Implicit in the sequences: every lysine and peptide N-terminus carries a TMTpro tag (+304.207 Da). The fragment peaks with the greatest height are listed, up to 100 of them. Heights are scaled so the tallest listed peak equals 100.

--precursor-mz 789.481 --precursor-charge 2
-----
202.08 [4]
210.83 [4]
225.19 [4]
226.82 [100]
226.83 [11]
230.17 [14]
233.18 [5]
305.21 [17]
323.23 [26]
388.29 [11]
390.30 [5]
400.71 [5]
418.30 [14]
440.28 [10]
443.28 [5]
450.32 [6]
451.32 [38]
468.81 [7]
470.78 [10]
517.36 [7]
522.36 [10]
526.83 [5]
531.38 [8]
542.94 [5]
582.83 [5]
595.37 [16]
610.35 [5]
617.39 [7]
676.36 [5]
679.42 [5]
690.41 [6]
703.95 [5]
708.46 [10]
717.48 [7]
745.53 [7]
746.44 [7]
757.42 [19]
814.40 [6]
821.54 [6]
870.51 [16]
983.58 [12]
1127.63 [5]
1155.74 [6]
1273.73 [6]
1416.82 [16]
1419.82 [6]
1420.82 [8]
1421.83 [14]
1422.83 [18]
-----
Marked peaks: [(451.32, "y1"), (595.37, "y3"), (708.46, "y4"), (821.54, "y5"), (610.35, "b3"), (757.42, "b4"), (870.51, "b5"), (983.58, "b6"), (1127.63, "b8"), (305.21, "tag ion")]
Candidates, best first:
* GTFFILGSK (98%)
PTMs: only the fixed ones
Chemical formula: C63[13C]14H122N12[15N]4O18
Intensity explained: 26%
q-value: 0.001
Protein's organism: Bdellovibrio bacteriovorus

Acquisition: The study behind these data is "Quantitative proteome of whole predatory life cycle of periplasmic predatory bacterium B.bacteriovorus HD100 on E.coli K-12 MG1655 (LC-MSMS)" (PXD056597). Sample origin: Bdellovibrio bacteriovorus HD100. Sample details: strain: HD100 and K-12 MG1655; material: cell pellet; genotype: wild type; medium: Ca/HEPES buffer. Peptides were produced with trypsin as the protease. The spectra were recorded on Orbitrap Fusion Lumos.